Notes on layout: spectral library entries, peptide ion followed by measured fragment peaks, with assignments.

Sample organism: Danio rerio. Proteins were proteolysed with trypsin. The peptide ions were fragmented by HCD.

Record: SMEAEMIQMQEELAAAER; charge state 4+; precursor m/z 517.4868
158.093(149) y1-NH3
167.082(124)
169.098(54)
173.092(66) int EA-CO
175.120(999) y1
183.077(54) int EA-H2O
184.109(58)
191.085(303) a2
201.088(234) int EA
214.119(118) int AAA
217.138(51)
219.080(242) b2
227.222(349)
241.082(163) int EE-H2O
242.097(59)
242.151(79) int IQ
243.081(65) int ME-H2O
258.110(171) int QE
259.093(101) int EE
260.107(194) int QM
261.090(86) int ME
269.125(107)
287.136(184) y2-NH3
304.163(130) y2
312.120(55) int EAE-H2O
315.167(53)
330.131(60) int EAE
332.129(95) int MEA
340.162(73)
343.163(115) int AAAE
345.225(56)
348.122(117) b3
352.116(57)
358.173(290) y3-NH3
369.142(75) int QEE-H2O
371.139(144)
375.200(450) y3
387.152(57) int QEE
388.165(55) int QMQ
416.129(110)
419.159(142) b4
429.211(65) y4-NH3
446.237(790) y4
474.269(101)
482.233(74)
499.196(59)
499.262(102) y5-H2O
499.750(79) y9-H2O(2+)
500.183(87)
500.248(321) y5-NH3
520.208(55) a5
530.193(176) b5-H2O
548.204(214) b5
573.338(53)
586.221(70)
629.302(60) y11-H2O(2+)
629.803(66) y11-H2O(2+) 13C
630.358(330) y6
661.234(73) b6-H2O
679.244(169) b6
759.403(181) y7
792.331(76) b7
888.445(269) y8
1016.507(132) y9
P(correct): 99%

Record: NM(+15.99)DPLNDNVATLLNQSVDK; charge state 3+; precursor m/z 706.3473
170.093(113)
181.061(208)
183.149(76)
187.145(231) int TL-CO
195.088(92)
198.088(87) b2-CH4SO
199.181(73)
201.124(103)
215.139(109) int TL
227.219(106)
228.134(77) int LN
229.119(129)
230.078(289) int ND
243.110(158) int NQ
245.060(72) b2-NH3
262.086(319) b2
262.140(285) y2
268.166(144)
280.131(118)
286.140(110)
312.131(88)
313.115(83) b3-CH4SO
325.188(92) int PLN
344.121(104) int NDN
361.209(113) y3
377.114(350) b3
387.204(77)
408.665(85)
409.186(102)
440.215(212) int DPLN
443.177(127)
448.241(357) y4
465.686(136)
474.167(175) b4
492.710(111)
515.220(203)
554.258(177) int PLNDN
559.261(110)
576.300(197) y5
587.251(438) b5
593.306(258)
607.319(108)
653.328(150) int PLNDNV
669.286(80)
673.315(122) y6-NH3
678.395(144)
690.344(820) y6
701.295(284) b6
737.385(106)
799.296(90) b7-NH3
803.428(999) y7
816.321(345) b7
868.426(229)
913.339(227) b8-NH3
916.512(451) y8
930.364(707) b8
981.510(214)
1017.560(755) y9
1029.434(110) b9
1070.587(195) y10-H2O
1088.597(763) y10
1183.505(116) b11-H2O
1185.612(75)
1300.629(92)
P(correct): 99%

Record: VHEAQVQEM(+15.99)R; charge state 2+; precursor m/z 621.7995
129.103(55)
164.119(63)
166.053(24)
166.062(452)
166.070(34)
175.119(58) y1
189.087(40)
209.140(209) a2
217.082(29)
220.109(289)
227.215(63)
227.230(72)
237.120(44)
237.135(999) b2
237.151(22)
239.114(34) int HE-CO
244.166(59)
249.100(58) int HE-H2O
258.157(73) y2-CH4SO
267.110(160) int HE
288.120(25)
305.128(22) y2-NH3
320.137(39) int HEA-H2O
322.155(51) y2
338.147(40) int HEA
348.167(29) b3-H2O
366.147(20)
366.178(352) b3
437.215(55) b4
451.199(31) y3
515.259(47) y4-CH4SO
522.255(42)
531.260(25)
531.754(27)
537.283(25) a5
540.266(404) y9-CH4SO(2+)
551.296(107)
554.255(27)
557.264(40)
563.264(27) y9-H2O(2+)
563.753(36) y9-NH3(2+)
565.274(59) b5
572.266(552) y9(2+)
579.258(73) y4
580.797(30)
589.801(163) parent-CH4SO(2+)
594.340(93)
613.292(36) parent-NH3(2+)
614.327(95) y5-CH4SO
664.344(38) b6
678.327(107) y5
742.384(141) y6-CH4SO
789.357(25) y6-NH3
806.385(103) y6
813.423(467) y7-CH4SO
856.428(39)
877.423(345) y7
915.449(25)
924.460(70)
942.467(939) y8-CH4SO
970.518(32)
988.453(41) y8-H2O
998.508(45)
1006.465(617) y8
P(correct): 99%

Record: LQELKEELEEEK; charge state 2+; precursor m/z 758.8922
208.097(77)
214.156(68) a2
215.139(60) int EL-CO
225.124(318) b2-NH3
227.227(87)
230.114(52) int QE-CO
240.135(119)
241.083(78) int EE-H2O
242.151(999) b2
242.185(62) int LK
243.135(52) int EL
258.109(175) int QE
258.146(332) y2-H2O
259.093(89) int EE
276.156(350) y2
354.167(152) b3-NH3
371.194(794) b3
372.178(65) int EEL
387.188(248) y3-H2O
405.199(197) y3
482.264(65)
484.278(135) b4
500.275(82) int ELKE
501.220(74) int EELE
516.232(63) y4-H2O
517.258(90) y8(2+)
534.241(216) y4
573.801(85) y9(2+)
611.305(98)
629.316(345) y5-H2O
630.265(62)
638.321(151) y10(2+)
647.326(253) y5
684.340(63)
693.345(307) y11-H2O(2+)
693.839(459) y11-NH3(2+)
702.350(250) y11(2+)
723.408(57) b6-H2O
724.395(55) b6-NH3
740.348(89)
741.360(141)
741.875(77)
742.404(98)
749.889(108) parent-H2O(2+)
776.369(274) y6
853.433(83) b7-NH3
870.460(151) b7
871.446(142)
887.402(215) y7-H2O
905.412(704) y7
982.478(75)
983.548(110) b8
1000.485(146)
1015.493(64) y8-H2O
1033.507(780) y8
1111.521(68)
1112.592(111) b9
1128.568(64)
1129.529(101)
1146.592(649) y9
1241.632(127) b10
1257.623(215) y10-H2O
1275.635(930) y10
1370.674(67) b11
P(correct): 99%

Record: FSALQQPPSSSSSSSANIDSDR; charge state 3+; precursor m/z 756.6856
157.061(82) int SS-H2O
175.072(79) int SS
175.119(303) y1
185.092(69) int PS
217.098(189) b2-H2O
227.216(82)
239.151(104)
240.099(79)
240.135(122)
242.151(139) int LQ
257.125(132) int QQ
282.146(88) int PPS
288.135(423) b3-H2O
306.146(215) b3
351.168(69) y6-H2O(2+)
369.177(74) int PPSS
377.179(410) y3
391.235(126) a4
419.230(148) b4
438.200(98)
492.206(391) y4
507.221(70)
525.231(106)
543.270(99)
547.289(150) b5
564.315(72)
585.811(76)
594.254(82)
599.808(137)
605.290(226) y5
612.263(95)
635.328(146)
657.337(112) b6-H2O
658.324(85) b6-NH3
675.348(308) b6
684.326(147)
692.841(782)
719.333(523) y6
743.364(213)
748.360(71)
748.834(185) y15(2+)
779.344(225)
788.347(114) y16-H2O(2+)
788.848(142) y16-NH3(2+)
790.371(421) y7
797.355(999) y16(2+)
829.370(95)
877.403(479) y8
900.408(74)
964.436(427) y9
1029.450(245)
1051.468(336) y10
1128.520(281)
1138.501(191) y11
1158.490(205)
1225.531(126) y12
1229.567(85)
1256.580(159)
1257.565(350)
1312.567(89) y13
1384.676(102)
1385.623(158)
1399.596(107) y14
1496.652(107) y15
P(correct): 99%